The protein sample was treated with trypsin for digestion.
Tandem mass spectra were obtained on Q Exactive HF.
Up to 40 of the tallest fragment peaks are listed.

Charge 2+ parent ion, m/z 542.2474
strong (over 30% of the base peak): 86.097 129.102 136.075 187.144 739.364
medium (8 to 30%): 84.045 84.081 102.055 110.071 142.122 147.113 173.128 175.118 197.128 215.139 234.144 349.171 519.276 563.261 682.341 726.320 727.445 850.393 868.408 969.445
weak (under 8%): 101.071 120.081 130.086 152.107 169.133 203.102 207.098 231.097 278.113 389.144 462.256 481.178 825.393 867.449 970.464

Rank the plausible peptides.
1. GNSVYC[+57.0215]IDR (prob. 0.98)

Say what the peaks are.
imm. L/I at 86.097 | imm. Y at 136.075 | y1 at 175.118 | y4 at 563.261 | y5 at 726.320 | y6 at 825.393
Apparently also in the isolation window: LTEGYGIDSK/2 at m/z 541.77, with y1 at 147.113 | b2 at 215.139 | y2 at 234.144 | y3 at 349.171 | y4 at 462.256 | y5 at 519.276 | y6 at 682.341 | y7 at 739.364 | y8 at 868.408